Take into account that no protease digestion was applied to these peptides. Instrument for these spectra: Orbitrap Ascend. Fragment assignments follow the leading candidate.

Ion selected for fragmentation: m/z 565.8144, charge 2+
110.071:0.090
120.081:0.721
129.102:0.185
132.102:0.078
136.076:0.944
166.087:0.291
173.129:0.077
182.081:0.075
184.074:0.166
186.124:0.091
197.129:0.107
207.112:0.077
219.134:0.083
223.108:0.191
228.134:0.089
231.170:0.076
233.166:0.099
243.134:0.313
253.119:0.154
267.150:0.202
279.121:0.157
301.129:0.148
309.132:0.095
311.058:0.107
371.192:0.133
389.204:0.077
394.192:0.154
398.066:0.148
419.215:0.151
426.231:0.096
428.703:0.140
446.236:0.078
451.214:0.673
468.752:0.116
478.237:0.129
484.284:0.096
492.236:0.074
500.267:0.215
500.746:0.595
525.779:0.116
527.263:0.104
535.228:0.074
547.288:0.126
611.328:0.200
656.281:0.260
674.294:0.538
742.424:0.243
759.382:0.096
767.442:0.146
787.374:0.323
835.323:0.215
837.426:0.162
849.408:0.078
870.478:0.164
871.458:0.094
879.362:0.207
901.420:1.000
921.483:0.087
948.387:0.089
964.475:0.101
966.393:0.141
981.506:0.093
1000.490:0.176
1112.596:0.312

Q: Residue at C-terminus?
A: It is leucine or isoleucine (L/I).

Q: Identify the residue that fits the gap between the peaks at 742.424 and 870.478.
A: The two peaks differ by 128.054; this matches glutamine (Q), residue mass 128.059.

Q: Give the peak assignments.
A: imm H at 110.071, y1 at 132.102, imm Y at 136.076, a2 at 223.108, y2-18 at 243.134, y3-18 at 371.192, y3 at 389.204, y8^2 at 484.284, b8^2 at 500.267, b5-18 at 611.328, b6 at 742.424, y6 at 767.442, b7 at 870.478

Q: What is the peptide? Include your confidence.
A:
1. YSLKHIQEL - 0.99
Likely co-fragmented peptide: RPADSM[Oxidation]LNVL/2 at m/z 566.30, with y2 at 231.170, b6 at 674.294, b7 at 787.374, b8 at 901.420, b9 at 1000.490